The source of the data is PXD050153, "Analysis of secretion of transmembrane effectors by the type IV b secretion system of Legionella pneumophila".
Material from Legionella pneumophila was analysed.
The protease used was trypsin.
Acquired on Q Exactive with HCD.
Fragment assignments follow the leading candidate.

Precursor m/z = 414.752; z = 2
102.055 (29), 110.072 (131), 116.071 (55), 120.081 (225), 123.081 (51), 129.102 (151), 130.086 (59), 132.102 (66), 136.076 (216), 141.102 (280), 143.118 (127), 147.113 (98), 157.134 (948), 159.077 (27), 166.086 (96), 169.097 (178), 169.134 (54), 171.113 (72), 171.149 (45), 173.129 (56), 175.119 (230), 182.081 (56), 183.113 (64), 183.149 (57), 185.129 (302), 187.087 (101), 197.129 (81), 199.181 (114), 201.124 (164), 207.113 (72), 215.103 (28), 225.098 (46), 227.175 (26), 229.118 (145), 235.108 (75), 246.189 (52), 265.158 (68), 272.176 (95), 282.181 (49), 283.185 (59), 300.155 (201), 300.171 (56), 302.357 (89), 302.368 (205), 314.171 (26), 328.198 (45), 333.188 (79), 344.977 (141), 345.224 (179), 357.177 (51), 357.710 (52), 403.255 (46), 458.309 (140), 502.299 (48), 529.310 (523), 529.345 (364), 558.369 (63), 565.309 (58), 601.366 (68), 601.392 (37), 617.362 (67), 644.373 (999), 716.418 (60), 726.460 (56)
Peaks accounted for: 175.119 is y_1 | 345.224 is y_3 | 458.309 is y_4 | 529.345 is y_5 | 644.373 is y_6 | 185.129 is b_2 | 300.155 is b_3 | 328.198 is y_3-17 | 157.134 is a_2 | 143.118 is internal LG-28 | 171.113 is internal LG | 201.124 is internal LD-28 | 229.118 is internal LD | 357.177 is internal DALG
Peptide: ALDALGIR
Match confidence: very strong
Modified residues: none
Elemental formula: C36H65N11O11
Calculated mass: 827.4865 Da
Share of listed intensity explained: 47%
Cleavages seen: 5 of 7
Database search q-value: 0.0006
Measured neutral mass: 827.489 Da